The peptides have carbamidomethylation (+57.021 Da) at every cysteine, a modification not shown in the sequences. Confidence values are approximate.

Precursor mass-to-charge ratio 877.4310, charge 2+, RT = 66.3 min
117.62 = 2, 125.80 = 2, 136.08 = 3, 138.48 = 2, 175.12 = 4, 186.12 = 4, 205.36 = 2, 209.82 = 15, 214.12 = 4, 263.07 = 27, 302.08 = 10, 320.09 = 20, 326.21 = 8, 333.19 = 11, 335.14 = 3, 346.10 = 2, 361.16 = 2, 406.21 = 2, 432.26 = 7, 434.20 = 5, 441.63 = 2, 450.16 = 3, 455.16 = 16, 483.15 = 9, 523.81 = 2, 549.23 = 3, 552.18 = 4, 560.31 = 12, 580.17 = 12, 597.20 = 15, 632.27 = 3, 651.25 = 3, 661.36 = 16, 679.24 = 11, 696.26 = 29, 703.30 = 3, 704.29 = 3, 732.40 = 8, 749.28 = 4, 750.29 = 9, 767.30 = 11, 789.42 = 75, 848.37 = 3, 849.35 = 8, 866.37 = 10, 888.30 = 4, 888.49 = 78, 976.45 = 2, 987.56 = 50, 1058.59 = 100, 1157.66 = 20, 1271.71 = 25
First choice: M[Oxidation]DGYNVAVVGATGAVGTR
Chance of being right: 99%
Other contenders: n/a
Mods: oxidation on M1 | Monoisotopic mass: 1752.8465 Da | Bonds covered: 14 of 17 | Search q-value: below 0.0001 | Protein: Aspartate-semialdehyde dehydrogenase (asd, A0A3S6QPN3)
Fragment matches: 136.08 = Y immonium | 175.12 = y1 | 186.12 = NV-CO internal | 214.12 = NV internal | 263.07 = b2 | 302.08 = b3-H2O | 320.09 = b3 | 333.19 = y3 | 432.26 = y4 | 434.20 = GYNV internal | 450.16 = DGYN internal | 455.16 = a4 | 483.15 = b4 | 560.31 = y6 | 580.17 = b5-NH3 | 597.20 = b5 | 632.27 = b6-CH4SO | 661.36 = y7 | 679.24 = b6-NH3 | 696.26 = b6 | 703.30 = b7-CH4SO | 732.40 = y8 | 749.28 = b7-H2O | 750.29 = b7-NH3 | 767.30 = b7 | 789.42 = y9 | 848.37 = b8-H2O | 849.35 = b8-NH3 | 866.37 = b8 | 888.49 = y10 | 987.56 = y11 | 1058.59 = y12 | 1157.66 = y13 | 1271.71 = y14

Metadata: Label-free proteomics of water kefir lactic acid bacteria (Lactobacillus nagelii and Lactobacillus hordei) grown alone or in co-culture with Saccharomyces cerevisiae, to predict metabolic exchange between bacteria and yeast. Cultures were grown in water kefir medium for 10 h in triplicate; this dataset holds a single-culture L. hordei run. Sample conditions: organism: Liquorilactobacillus hordei; strain: TMW 1.1822; material: whole culture cells; treatment: none (single culture); time: 10 hour; medium: water kefir medium. Digested with trypsin. Instrument: Q Exactive HF, HCD.